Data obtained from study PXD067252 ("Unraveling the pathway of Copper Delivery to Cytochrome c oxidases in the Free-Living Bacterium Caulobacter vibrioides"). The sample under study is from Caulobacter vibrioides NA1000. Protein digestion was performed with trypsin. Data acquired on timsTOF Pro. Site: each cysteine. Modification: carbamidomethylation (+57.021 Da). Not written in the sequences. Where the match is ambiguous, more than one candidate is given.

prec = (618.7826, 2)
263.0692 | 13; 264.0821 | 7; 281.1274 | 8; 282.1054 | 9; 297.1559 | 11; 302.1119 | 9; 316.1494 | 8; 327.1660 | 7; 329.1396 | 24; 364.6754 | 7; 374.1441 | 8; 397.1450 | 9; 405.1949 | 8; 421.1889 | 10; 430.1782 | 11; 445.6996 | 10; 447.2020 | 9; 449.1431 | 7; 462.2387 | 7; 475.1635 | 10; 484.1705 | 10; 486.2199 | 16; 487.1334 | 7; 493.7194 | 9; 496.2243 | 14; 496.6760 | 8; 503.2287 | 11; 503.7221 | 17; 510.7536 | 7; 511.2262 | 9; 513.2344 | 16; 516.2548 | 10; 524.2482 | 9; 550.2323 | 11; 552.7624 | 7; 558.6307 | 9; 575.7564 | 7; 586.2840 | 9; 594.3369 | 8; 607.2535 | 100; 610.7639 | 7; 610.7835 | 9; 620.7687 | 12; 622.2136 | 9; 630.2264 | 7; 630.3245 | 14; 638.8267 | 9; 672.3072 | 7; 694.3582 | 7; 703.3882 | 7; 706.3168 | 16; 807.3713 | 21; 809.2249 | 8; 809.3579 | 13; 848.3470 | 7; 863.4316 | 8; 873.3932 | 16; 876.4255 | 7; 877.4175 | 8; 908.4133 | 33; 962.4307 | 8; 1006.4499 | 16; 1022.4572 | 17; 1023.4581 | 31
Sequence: DVNTTVGEMDR
Confidence in the match: almost certain, 99%
Other contenders: none in contention
Formula: C48H81N15O21S
Precursor error: +4.4 ppm
Share of listed intensity explained: 35%
Backbone bonds with an ion: 7 of 10
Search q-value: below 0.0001
Source protein: Methyl-accepting chemotaxis protein (CCNA_01465, A0A0H3C800)
Location: 474-484
Species: Caulobacter vibrioides
Labelled peaks:
b3	329.1396
y3	421.1889
y8-H2O++	445.6996
y9-NH3++	503.2287
b5-H2O	513.2344
y4	550.2323
y10-NH3++	552.7624
y5	607.2535
y6	706.3168
y7	807.3713
y8	908.4133
y9	1022.4572